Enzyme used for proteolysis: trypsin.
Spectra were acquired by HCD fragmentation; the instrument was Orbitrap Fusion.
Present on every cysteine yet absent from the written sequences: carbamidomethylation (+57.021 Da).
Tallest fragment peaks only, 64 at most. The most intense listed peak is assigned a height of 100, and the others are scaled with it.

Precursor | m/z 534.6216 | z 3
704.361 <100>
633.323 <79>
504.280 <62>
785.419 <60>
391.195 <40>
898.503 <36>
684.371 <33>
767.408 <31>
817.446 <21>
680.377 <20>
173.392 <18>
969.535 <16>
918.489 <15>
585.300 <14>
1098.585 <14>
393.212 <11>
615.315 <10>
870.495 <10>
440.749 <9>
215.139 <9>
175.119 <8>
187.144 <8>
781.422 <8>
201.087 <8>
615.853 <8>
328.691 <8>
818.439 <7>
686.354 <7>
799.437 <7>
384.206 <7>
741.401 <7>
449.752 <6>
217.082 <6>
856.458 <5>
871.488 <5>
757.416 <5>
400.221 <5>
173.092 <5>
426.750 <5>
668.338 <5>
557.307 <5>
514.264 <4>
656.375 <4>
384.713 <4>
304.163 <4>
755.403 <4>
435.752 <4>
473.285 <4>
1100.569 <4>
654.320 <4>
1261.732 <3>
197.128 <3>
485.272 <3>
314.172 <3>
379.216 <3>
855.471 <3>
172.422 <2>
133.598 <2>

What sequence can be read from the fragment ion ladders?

The precursor, m/z 534.6216 with charge state 3+, has neutral mass 1600.843 Da.

y ladder, read from the C-terminal end, beginning with water plus a proton (19.018):
y1 175.119: +156.101 = R
y2 304.163: +129.044 = E
y3 391.195: +87.032 = S
y4 504.280: +113.085 = L/I
y5 633.323: +129.043 = E
y6 704.361: +71.038 = A
y7 817.446: +113.085 = L/I
y8 918.489: +101.043 = T
Step from the final y ion to the whole peptide (MH+): 683.36 = residues not identified by this step

The b series is read from the N-terminus and starts from a proton (1.007):
b(n) 514.264: +513.257 = residues not identified by this step
b(n) 585.300: +71.036 = A
b(n) 684.371: +99.071 = V
b(n) 785.419: +101.048 = T
b(n) 898.503: +113.084 = L/I
b(n) 969.535: +71.032 = A
b(n) 1098.585: +129.050 = E

Putting the steps together: [513.257]AVTLAELSER. This is not a full sequence. Mass does not tell L from I, so L stands for either.

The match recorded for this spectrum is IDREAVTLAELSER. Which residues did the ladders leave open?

IDRE weighs 513.255, for the gap of 513.257.
The whole peptide comes to 1600.842 Da, against 1600.843 measured.

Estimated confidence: 0.99
Ion assignments: 173.092 (internal EA-CO), 175.119 (y1), 187.144 (internal TL-CO), 197.128 (internal TL-H2O), 201.087 (internal EA), 215.139 (internal TL), 217.082 (internal SE), 304.163 (y2), 314.172 (internal LAE), 384.206 (b7-H2O++), 391.195 (y3), 393.212 (b7++), 400.221 (y7-H2O++), 440.749 (b8-H2O++), 449.752 (b8++), 485.272 (b9++), 504.280 (y4), 514.264 (b4), 557.307 (a5), 585.300 (b5), 615.315 (y5-H2O), 633.323 (y5), 656.375 (a6), 684.371 (b6), 686.354 (y6-H2O), 704.361 (y6), 767.408 (b7-H2O), 785.419 (b7), 799.437 (y7-H2O), 817.446 (y7), 898.503 (b8), 918.489 (y8), 969.535 (b9), 1098.585 (b10)